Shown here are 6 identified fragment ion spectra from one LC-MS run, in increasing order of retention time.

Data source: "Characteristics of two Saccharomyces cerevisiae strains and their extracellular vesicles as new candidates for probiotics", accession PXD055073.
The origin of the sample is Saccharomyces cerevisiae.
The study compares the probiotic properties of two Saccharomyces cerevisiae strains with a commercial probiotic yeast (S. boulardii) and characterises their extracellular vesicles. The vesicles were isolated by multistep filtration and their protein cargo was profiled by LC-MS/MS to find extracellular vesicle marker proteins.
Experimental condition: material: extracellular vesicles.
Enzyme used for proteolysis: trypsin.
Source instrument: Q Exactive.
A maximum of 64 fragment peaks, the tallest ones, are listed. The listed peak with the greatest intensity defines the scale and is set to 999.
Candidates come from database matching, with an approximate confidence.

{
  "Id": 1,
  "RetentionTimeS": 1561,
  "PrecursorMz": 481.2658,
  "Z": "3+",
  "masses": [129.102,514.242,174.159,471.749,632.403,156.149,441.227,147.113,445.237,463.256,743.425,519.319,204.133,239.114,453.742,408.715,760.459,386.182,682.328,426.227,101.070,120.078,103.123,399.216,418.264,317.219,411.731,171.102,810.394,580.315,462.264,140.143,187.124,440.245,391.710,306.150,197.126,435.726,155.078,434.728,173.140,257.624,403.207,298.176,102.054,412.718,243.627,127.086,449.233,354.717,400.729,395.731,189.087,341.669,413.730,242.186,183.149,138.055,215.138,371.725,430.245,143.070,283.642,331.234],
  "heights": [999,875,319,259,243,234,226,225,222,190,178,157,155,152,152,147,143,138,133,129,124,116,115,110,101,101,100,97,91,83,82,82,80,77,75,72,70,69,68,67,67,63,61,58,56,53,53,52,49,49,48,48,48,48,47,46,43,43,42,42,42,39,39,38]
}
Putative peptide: THFQPAQLTTLGK
Probability: 99%
Other possibilities: -
Formula: C65H104N18O19 | Precursor error: +2.1 ppm
Marked peaks: 147.11 y1; 204.13 y2; 317.22 y3; 418.26 y4; 519.32 y5; 632.40 y6; 760.46 y7; 239.11 b2; 386.18 b3; 514.24 b4; 257.62 b4(2+); 306.15 b5(2+); 682.33 b6; 341.67 b6(2+); 810.39 b7; 129.10 y1-H2O; 743.43 y7-NH3; 371.73 y7-H2O(2+); 101.07 imm Q; 120.08 imm F

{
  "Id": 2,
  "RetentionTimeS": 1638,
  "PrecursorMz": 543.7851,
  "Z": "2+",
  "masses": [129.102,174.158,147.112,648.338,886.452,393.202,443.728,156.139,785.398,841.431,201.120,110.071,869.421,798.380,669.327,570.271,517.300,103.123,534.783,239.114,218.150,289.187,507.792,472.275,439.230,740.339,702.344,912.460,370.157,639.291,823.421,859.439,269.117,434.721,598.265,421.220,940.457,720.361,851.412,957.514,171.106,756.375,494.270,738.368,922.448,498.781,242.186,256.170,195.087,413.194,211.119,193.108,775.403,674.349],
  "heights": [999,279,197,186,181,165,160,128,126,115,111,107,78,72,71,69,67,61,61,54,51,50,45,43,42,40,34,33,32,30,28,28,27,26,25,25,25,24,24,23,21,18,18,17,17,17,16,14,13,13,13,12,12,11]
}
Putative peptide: SLTHMVEAAK
Probability: 99%
Other possibilities: -
Formula: C46H79N13O15S | Precursor error: +1.6 ppm
Marked peaks: 147.11 y1; 218.15 y2; 289.19 y3; 517.30 y5; 648.34 y6; 785.40 y7; 393.20 y7(2+); 886.45 y8; 443.73 y8(2+); 201.12 b2; 439.23 b4; 570.27 b5; 798.38 b7; 869.42 b8; 940.46 b9; 129.10 y1-H2O; 434.72 y8-H2O(2+); 421.22 b4-H2O; 851.41 b8-H2O; 922.45 b9-H2O; 912.46 a9; 534.78 precursor-H2O(2+); 211.12 internal-TH-CO; 239.11 internal-TH; 370.16 internal-THM; 110.07 imm H

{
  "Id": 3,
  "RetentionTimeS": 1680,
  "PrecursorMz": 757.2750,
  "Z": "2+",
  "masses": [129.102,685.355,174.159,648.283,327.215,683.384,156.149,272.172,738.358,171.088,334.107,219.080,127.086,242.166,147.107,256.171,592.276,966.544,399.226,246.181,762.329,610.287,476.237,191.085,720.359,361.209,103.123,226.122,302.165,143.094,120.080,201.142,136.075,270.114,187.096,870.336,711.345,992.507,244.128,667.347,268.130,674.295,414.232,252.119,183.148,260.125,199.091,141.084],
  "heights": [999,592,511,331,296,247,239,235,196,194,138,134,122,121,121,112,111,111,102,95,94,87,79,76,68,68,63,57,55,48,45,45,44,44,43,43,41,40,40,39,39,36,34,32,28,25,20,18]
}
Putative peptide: M(ox)ADYFAC(mmts)GDDDVK picked at isotope +2
Probability: 90%
Other possibilities: -
Formula: C62H90N14O24S3
Marked peaks: 246.18 y2; 361.21 y3; 476.24 y4; 648.28 y6; 219.08 b2; 334.11 b3; 129.10 y1-H2O; 191.09 a2; 120.08 imm F; 136.08 imm Y

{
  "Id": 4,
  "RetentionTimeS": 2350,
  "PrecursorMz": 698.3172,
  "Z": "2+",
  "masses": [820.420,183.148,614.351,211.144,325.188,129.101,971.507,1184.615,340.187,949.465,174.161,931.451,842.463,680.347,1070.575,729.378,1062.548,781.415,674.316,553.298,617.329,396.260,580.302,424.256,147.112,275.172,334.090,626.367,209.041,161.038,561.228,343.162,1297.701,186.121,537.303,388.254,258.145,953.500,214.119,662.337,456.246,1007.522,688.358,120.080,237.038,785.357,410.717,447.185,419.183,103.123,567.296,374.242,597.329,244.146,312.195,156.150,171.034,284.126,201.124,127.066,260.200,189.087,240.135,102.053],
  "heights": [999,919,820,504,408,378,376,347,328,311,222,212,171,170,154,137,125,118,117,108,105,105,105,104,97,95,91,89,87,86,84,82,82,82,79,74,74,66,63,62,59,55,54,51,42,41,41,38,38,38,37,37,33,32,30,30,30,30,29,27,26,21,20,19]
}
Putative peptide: SC(mmts)PIEPGEYNIK
Probability: 99%
Other possibilities: -
Formula: C60H94N14O20S2 | Precursor error: -0.8 ppm
Marked peaks: 147.11 y1; 260.20 y2; 374.24 y3; 537.30 y4; 820.42 y7; 410.72 y7(2+); 949.47 y8; 1062.55 y9; 580.30 y10(2+); 237.04 b2; 334.09 b3; 129.10 y1-H2O; 931.45 y8-H2O; 209.04 a2; 284.13 internal-EPG; 340.19 internal-PIE; 561.23 internal-PGEYN; 674.32 internal-PGEYNI

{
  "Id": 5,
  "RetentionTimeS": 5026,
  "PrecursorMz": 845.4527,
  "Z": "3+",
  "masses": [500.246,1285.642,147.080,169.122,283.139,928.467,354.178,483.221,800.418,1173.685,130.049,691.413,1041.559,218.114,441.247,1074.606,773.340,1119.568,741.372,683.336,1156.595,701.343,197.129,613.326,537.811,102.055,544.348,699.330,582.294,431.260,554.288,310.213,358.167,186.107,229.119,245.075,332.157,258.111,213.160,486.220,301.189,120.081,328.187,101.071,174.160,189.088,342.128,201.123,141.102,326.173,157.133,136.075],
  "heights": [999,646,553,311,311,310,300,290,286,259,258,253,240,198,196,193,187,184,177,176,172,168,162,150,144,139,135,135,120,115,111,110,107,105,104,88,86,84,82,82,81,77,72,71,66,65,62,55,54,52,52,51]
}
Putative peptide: LASAGATEVQIDEPVLVLDLPANAQ
Probability: 90%
Other possibilities: -
Formula: C111H184N28O39 | Precursor error: +3.4 ppm
Marked peaks: 218.11 y2; 332.16 y3; 500.25 y5; 613.33 y6; 701.34 b8; 800.42 b9; 928.47 b10; 1041.56 b11; 1156.60 b12; 1285.64 b13; 130.05 y1-NH3; 483.22 y5-NH3; 554.29 b7-H2O; 683.34 b8-H2O; 157.13 a2; 197.13 internal-PV; 201.12 internal-EV-CO; 213.16 internal-VL; 229.12 internal-EV; 245.08 internal-DE; 283.14 internal-PAN; 310.21 internal-PVL; 326.17 internal-EPV; 328.19 internal-VLD; 342.13 internal-DEP; 354.18 internal-PANA; 486.22 internal-QIDE; 101.07 imm Q; 102.06 imm E

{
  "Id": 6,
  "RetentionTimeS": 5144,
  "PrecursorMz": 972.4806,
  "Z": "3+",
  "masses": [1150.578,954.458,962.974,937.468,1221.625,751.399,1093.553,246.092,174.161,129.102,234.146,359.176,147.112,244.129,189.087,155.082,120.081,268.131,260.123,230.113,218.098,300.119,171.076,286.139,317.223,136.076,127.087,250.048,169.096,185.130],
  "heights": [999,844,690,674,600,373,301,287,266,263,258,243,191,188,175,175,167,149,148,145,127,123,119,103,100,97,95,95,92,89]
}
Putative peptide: NMITGTSQADC(mmts)AILIIAGGVGEFEAGISK picked at isotope +3
Probability: 90%
Other possibilities: -
Formula: C124H206N32O42S3
Marked peaks: 147.11 y1; 234.15 y2; 751.40 y7; 937.47 y9; 1093.55 y11; 1150.58 y12; 1221.63 y13; 246.09 b2; 359.18 b3; 129.10 y1-H2O; 218.10 a2; 171.08 internal-TS-H2O; 185.13 internal-AI; 189.09 internal-TS; 260.12 internal-TGT; 268.13 internal-VGE-H2O; 286.14 internal-VGE; 120.08 imm F